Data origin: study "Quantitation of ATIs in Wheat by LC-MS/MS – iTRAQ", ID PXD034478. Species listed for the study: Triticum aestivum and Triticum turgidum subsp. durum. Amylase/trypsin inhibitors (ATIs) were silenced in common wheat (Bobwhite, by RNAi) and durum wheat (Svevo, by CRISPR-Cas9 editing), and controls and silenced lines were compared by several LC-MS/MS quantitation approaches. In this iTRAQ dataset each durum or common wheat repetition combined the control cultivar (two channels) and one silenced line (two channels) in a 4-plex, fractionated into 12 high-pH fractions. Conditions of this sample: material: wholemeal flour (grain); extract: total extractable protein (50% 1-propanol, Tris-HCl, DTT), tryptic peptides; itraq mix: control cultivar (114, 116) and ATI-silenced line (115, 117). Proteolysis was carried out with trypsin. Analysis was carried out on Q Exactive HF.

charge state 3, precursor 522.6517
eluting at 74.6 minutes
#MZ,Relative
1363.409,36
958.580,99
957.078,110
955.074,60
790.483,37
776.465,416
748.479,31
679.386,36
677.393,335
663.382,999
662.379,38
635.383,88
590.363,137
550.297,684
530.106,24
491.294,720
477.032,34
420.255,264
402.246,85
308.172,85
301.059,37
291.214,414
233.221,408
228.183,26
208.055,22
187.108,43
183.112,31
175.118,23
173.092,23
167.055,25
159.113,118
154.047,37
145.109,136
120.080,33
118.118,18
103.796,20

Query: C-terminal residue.
Residue: lysine (K).

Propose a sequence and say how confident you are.
1) (itraq4)-YLELLLSVAEK(itraq4)	99%

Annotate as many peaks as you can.
y1 +K(itraq4) (291.214) | y2 +E (420.255) | y3 +A (491.294) | y4 +V (590.363) | y5 +S (677.393) | y6 +L (790.483) | b1 +(itraq4)-Y (308.172) | b3 +LE (550.297) | b4 +L (663.382) | b5 +L (776.465) | y2-H2O (402.246) | b7-H2O (958.580) | a4 (635.383) | internal SV-CO (159.113) | internal SV (187.108) | intact tag (145.109)

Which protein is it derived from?
protein disulfide-isomerase (TRITD_5Bv1G136850, A0A9R0XAK1, Triticum turgidum), residues 317 to 327; number of other genes with the same peptide: 5.

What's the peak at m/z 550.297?
The ion observed at m/z 550.297 is b3. It represents the first 3 residues (YLE), charge 1+.

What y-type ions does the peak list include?
y1, y2, y3, y4, y5 and y6.